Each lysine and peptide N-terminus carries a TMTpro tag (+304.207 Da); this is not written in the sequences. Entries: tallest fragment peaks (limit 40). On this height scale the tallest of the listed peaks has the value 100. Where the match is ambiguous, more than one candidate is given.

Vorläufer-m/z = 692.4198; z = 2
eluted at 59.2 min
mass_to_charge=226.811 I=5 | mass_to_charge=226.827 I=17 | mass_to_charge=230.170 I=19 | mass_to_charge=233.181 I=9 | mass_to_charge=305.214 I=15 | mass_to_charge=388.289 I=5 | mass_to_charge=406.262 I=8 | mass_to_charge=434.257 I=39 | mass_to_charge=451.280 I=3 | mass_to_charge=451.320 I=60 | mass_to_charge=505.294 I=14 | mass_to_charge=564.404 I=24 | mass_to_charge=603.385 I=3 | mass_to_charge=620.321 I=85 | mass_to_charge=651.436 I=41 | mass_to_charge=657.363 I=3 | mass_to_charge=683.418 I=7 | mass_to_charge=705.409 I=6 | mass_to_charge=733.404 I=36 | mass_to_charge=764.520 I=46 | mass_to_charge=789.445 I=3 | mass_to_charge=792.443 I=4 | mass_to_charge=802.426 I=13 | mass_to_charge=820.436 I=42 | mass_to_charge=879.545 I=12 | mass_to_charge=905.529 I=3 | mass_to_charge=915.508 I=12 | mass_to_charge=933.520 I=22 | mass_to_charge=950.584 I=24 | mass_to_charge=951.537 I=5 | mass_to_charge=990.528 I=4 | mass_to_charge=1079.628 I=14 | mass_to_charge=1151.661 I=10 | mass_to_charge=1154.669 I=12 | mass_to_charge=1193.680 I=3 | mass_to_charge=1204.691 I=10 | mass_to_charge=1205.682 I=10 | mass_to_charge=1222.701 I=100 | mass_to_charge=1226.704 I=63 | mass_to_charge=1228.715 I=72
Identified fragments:
451.320,y1 +K
564.404,y2 +L
651.436,y3 +S
764.520,y4 +L
879.545,y5 +D
950.584,y6 +A
434.257,b1 +E
505.294,b2 +A
620.321,b3 +D
733.404,b4 +L
820.436,b5 +S
933.520,b6 +L
802.426,b5-H2O
915.508,b6-H2O
406.262,a1
705.409,a4
792.443,a5
905.529,a6
683.418,precursor-H2O^2
305.214,cleaved tag
Rank 1: EADLSLK - 99%
Mods: only the fixed ones | Chemical formula: C49[13C]14H108N10[15N]4O19 | Precursor mass error: -1.1 ppm | Bonds covered: 6 of 6 | Observed mass: 1382.825 Da | Residues the ladder does not order: none

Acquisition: Peptides were generated by digestion with trypsin. What were the spectra measured on? Orbitrap Fusion Lumos.